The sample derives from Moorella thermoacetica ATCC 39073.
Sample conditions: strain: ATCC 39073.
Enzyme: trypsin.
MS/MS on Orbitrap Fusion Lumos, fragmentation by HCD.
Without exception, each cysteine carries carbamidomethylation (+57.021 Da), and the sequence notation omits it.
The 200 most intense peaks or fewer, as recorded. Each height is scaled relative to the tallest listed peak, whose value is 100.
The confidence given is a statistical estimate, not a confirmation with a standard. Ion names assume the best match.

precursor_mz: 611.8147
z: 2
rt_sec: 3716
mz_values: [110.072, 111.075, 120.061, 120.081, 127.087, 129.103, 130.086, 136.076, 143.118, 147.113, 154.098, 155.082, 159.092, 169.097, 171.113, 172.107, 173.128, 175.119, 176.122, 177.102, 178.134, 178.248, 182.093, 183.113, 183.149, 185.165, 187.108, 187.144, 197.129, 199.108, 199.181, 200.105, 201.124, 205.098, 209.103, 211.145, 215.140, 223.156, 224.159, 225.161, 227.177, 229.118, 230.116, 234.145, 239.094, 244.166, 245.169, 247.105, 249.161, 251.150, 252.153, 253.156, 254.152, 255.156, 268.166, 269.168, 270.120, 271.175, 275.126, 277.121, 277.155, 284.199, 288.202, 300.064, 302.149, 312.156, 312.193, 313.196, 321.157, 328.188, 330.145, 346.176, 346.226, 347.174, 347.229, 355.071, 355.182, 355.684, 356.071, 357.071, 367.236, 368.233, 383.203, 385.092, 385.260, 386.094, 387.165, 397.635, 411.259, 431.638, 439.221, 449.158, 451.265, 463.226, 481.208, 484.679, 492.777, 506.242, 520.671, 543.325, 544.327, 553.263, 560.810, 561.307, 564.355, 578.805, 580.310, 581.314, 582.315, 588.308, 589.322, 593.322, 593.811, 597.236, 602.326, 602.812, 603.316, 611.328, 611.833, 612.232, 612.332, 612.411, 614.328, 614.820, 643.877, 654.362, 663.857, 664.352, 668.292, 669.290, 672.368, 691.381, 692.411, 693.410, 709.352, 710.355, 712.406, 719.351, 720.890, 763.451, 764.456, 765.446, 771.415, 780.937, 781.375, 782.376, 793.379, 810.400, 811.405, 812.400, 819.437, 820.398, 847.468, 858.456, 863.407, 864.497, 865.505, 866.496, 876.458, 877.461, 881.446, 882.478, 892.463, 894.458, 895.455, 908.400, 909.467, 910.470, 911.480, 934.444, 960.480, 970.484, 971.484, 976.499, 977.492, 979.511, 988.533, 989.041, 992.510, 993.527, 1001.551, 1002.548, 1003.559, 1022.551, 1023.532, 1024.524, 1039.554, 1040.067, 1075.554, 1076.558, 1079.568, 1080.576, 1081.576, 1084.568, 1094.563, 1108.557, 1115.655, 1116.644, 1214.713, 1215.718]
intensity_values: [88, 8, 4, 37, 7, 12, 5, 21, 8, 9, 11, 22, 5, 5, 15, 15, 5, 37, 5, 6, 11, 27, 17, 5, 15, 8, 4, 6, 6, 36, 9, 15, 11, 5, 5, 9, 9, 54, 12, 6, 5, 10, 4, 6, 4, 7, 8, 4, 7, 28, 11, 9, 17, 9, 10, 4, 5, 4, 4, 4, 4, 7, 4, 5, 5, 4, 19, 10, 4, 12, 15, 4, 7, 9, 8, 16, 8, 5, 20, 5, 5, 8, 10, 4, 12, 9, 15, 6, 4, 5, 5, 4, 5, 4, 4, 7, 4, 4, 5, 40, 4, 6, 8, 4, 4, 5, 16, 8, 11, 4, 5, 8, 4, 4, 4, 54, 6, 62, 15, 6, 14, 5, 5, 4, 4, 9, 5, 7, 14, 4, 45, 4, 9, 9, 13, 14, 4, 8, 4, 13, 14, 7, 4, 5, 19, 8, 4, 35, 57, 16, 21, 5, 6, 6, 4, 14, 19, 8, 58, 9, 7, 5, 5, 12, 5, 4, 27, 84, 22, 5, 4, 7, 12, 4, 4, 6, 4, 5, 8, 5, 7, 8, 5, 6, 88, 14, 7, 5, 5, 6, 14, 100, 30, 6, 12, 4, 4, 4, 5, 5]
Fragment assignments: 120.08 is F immonium, 172.11 is a2, 175.12 is y1, 176.12 is y1+i, 182.09 is b2-H2O, 200.11 is b2, 271.18 is y2-NH3, 288.20 is y2, 312.19 is TPI internal, 330.15 is b3-NH3, 347.17 is b3, 368.23 is y3-NH3, 385.26 is y3, 387.17 is b4-NH3, 481.21 is FGFE internal, 543.33 is y5, 544.33 is y5+i, 602.81 is precursor-H2O²⁺, 603.32 is precursor-H2O²⁺+i, 654.36 is y6-H2O, 672.37 is y6, 819.44 is y7, 876.46 is y8, 877.46 is y8+i, 1023.53 is y9, 1076.56 is y10-H2O, 1094.56 is y10
Suggested sequence: QAFGFEGTPIR - very high, 99%
Modified residues: none; Molecular formula: C56H83N15O16; Theoretical neutral mass: 1221.6142 Da; Precursor mass error: +0.5 ppm; Explained intensity: 24%; Bonds covered: 9 of 10; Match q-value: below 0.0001; Neutral mass: 1221.615 Da
Apparently also in the isolation window: HIITSSIEHHAVLHTAQYLLR (4+, m/z 610.59): 251.15 is b2, 564.36 is y4, 692.41 is y5, 763.45 is y6, 864.50 is y7, 1001.55 is y8